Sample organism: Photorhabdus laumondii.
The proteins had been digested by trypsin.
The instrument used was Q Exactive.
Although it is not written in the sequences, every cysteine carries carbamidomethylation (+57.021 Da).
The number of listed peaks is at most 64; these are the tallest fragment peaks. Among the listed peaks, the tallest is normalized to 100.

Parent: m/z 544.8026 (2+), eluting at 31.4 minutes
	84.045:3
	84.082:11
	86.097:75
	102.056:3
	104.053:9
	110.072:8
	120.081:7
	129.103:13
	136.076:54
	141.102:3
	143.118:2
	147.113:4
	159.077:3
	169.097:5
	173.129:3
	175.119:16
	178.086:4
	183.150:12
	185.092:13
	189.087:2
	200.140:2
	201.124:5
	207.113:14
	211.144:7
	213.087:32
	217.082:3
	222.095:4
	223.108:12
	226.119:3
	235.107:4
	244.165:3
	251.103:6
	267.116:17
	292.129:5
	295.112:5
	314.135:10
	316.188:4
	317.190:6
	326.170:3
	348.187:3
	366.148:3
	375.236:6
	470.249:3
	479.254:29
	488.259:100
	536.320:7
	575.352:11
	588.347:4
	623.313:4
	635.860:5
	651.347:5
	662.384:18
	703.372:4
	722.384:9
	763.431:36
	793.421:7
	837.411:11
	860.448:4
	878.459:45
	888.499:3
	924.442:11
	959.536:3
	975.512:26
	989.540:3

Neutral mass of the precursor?
1087.591 Da, from (m/z − 1.00728) × 2.

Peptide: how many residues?
10 residues.

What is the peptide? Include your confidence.
IPDTSSLSIR (secure)

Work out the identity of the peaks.
488.259 y9 2+, 86.097 imm L/I, 878.459 y8, 763.431 y7, 213.087 PD internal, 479.254 y9-H2O 2+, 975.512 y9, 662.384 y6, 175.119 y1, 185.092 PD-CO internal, 183.150 a2, 575.352 y5, 314.135 PDT internal, 211.144 b2, 375.236 y3, 201.124 SL internal, 860.448 y8-H2O, 173.129 SL-CO internal, 217.082 DT internal, 326.170 b3, 189.087 TS internal
Looks chimeric with: YSDADLTFR/2 at m/z 544.26, with 251.103 b2, 536.320 y4, 651.347 y5, 722.384 y6, 837.411 y7, 924.442 y8